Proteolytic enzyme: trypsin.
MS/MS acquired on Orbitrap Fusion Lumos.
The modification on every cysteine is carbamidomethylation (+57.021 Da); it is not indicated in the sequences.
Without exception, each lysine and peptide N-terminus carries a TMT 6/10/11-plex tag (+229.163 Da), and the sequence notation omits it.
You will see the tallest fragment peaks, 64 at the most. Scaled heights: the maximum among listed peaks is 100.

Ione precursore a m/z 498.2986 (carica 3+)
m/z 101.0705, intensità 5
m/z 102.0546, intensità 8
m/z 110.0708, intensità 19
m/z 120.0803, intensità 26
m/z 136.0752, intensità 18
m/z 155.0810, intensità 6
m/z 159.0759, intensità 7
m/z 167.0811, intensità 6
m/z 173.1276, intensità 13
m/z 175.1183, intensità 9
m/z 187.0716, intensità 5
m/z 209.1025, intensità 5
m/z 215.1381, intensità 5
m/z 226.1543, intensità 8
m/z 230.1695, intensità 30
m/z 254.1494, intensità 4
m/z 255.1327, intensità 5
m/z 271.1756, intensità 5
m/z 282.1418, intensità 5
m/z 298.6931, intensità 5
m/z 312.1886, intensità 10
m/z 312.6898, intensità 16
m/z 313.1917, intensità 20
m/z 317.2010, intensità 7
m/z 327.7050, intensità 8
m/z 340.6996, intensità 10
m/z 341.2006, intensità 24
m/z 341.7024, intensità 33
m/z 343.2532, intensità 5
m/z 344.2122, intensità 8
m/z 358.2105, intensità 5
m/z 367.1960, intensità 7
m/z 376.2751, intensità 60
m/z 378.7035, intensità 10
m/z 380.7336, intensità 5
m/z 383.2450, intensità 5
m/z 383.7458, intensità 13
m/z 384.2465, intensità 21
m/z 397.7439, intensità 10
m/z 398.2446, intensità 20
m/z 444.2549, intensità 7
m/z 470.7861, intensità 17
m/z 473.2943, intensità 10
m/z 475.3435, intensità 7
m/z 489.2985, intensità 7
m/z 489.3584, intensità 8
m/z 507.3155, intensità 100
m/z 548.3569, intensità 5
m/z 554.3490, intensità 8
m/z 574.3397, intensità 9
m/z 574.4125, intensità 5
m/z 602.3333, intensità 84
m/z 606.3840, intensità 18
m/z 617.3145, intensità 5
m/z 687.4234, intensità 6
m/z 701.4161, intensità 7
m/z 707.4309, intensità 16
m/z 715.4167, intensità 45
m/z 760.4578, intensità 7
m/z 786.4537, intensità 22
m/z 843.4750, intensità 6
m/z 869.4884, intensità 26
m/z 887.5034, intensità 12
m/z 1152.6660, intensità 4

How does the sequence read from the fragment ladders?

At charge 3+, a precursor m/z of 498.2986 gives a neutral mass of 1491.874 Da.

y ions: C-terminus first, starting mass water plus a proton (19.018):
y1 376.2751: +357.2573 = K(+229.16)
y2 507.3155: +131.0404 = M
y3 606.3840: +99.0685 = V
y4 707.4309: +101.0469 = T
Step from the last y ion to MH+: 785.45 = a gap of unknown composition

The b ions, taken from the N-terminus, build up from a proton (1.007):
b1 317.2010: +316.1937 = S with the terminal +229.16
b? 473.2943: +156.0933 = a gap that fits R, or G + V (order open)
b? 602.3333: +129.0390 = E
b? 715.4167: +113.0834 = L/I
b? 786.4537: +71.0370 = A
b? 887.5034: +101.0497 = T
Beyond the last b ion, up to the whole peptide (MH+, less water): 587.37 = a gap of unknown composition

Putting the steps together: S[156.0933]ELATVMK. This is not a full sequence. Read L as L or I.

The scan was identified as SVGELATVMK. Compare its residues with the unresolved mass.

VG accounts for the 156.0933 gap (calc. 156.090).
Peptide mass: 1491.874 Da (calculated).

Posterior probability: 99%
Explained peaks: 102.0546 (immonium E), 159.0759 (int. GE-CO), 187.0716 (int. GE), 230.1695 (whole tag), 317.2010 (b1), 376.2751 (y1), 380.7336 (y5-H2O++), 473.2943 (b3), 507.3155 (y2), 574.3397 (a4), 602.3333 (b4), 606.3840 (y3), 687.4234 (a5), 707.4309 (y4), 715.4167 (b5), 760.4578 (y5-H2O), 786.4537 (b6), 869.4884 (b7-H2O), 887.5034 (b7)